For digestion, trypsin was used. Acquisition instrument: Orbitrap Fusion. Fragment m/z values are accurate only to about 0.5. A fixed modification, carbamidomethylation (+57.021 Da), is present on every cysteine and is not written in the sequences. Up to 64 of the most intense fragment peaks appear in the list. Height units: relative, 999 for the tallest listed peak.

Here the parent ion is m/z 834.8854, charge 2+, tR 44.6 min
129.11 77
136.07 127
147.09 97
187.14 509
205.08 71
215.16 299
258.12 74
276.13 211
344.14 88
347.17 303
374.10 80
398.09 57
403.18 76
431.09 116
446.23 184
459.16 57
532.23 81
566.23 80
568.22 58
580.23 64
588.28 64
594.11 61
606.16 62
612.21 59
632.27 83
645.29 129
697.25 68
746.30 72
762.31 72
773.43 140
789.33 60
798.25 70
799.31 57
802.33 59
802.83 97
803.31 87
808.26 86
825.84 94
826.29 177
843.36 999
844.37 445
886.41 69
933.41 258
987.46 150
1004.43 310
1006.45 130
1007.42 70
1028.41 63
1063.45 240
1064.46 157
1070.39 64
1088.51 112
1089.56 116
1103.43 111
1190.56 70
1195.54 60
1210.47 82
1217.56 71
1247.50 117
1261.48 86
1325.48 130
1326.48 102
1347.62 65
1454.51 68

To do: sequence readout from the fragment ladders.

The neutral mass of the precursor (m/z 834.8854, 2+) is 1667.756 Da.

For the y series, read from the C-terminus and start from water plus a proton (19.018):
y1 147.09: +128.07 = K/Q
y2 276.13: +129.04 = E
y3 347.17: +71.04 = A
y4 446.23: +99.06 = V
y5 632.27: +186.04 = W
y6 746.30: +114.03 = N
y7 843.36: +97.06 = P
y8 1006.45: +163.09 = Y
y9 1063.45: +57.00 = G
y10 1210.47: +147.02 = maybe F, or M(+15.99)
y11 1325.48: +115.01 = D
y12 1454.51: +129.03 = E
From the final y ion to the whole peptide (MH+): 214.25 = possibly D + V, or L/I + T (order not shown)

Beginning at a proton (1.007), read the b ions from the N-terminus:
b2 215.16: +214.15 = possibly D + V, or L/I + T (order not shown)
b3 344.14: +128.98 = E
b4 459.16: +115.02 = D
b5 606.16: +147.00 = maybe F, or M(+15.99)
b7 826.29: +220.13 = possibly G + Y (order not shown)

Putting the steps together: <214.15>ED<147.00>GYPNWVAE(K/Q). This is not a full sequence.

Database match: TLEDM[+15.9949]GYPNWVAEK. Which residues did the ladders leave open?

TL accounts for the 214.15 gap (calc. 214.132).
M[+15.9949] accounts for the 147.00 gap (calc. 147.035).
Peptide mass: 1667.750 Da (calculated).

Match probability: 0.99
Explained peaks: 843.36 y7, 187.14 a2, 844.37 y7 M+1, 347.17 y3, 215.16 b2, 1063.45 y9, 276.13 y2, 446.23 y4, 826.29 b7, 1064.46 y9 M+1, 1006.45 y8, 1325.48 y11, 645.29 b6-H2O, 136.07 imm. Y, 431.09 a4, 1326.48 y11 M+1, 147.09 y1, 825.84 parent-H2O++, 344.14 b3, 808.26 b7-H2O, 632.27 y5, 1210.47 y10, 532.23 y9++, 129.11 y1-H2O, 258.12 y2-H2O, 746.30 y6, 798.25 a7, 1007.42 y8 M+1, 1454.51 y12, 588.28 b5-H2O, 606.16 b5, 1195.54 a10, 459.16 b4